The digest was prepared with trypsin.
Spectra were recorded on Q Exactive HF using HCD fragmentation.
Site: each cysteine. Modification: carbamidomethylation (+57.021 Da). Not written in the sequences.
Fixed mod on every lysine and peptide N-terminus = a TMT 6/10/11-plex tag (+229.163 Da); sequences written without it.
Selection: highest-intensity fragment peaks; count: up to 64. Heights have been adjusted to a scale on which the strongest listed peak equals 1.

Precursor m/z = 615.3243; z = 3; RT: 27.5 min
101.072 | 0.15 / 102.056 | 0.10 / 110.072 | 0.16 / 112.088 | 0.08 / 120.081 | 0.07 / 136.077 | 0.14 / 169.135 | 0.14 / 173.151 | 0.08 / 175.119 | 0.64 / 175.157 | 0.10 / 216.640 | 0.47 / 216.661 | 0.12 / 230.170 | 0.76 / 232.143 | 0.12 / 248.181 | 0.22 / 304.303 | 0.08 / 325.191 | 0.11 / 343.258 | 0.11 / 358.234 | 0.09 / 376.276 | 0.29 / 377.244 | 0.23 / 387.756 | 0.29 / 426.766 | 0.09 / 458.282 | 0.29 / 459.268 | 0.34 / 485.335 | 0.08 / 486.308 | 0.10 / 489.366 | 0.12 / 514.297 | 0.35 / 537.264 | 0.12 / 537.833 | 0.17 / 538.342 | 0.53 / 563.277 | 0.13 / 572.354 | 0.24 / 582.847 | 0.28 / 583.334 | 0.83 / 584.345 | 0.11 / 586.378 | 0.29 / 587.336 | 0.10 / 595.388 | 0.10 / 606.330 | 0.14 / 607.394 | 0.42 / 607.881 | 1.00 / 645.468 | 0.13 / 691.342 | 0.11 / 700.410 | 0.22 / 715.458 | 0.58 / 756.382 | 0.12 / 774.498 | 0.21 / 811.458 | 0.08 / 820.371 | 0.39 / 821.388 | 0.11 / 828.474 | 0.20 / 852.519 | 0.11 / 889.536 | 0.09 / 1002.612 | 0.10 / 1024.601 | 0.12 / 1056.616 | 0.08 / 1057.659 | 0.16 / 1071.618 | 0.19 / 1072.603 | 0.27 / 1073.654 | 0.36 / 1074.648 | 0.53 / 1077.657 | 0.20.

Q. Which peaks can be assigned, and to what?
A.
175.119: y(1)
232.143: y(2)
459.268: y(5)
572.354: y(6)
700.410: y(7)
828.474: y(8)
1024.601: y(10)
563.277: b(3)
691.342: b(4)
820.371: b(5)
811.458: y(8)-NH3
756.382: b(5)-CH4SO
101.072: imm(Q)
102.056: imm(E)
112.088: imm(R-NH3)
230.170: tag ion

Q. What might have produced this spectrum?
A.
* M(+15.99)GEQEPVQQLGAVGR | 0.99

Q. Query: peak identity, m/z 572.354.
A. What appears at m/z 572.354 is y(6), namely the last 6 residues (LGAVGR), charge 1+.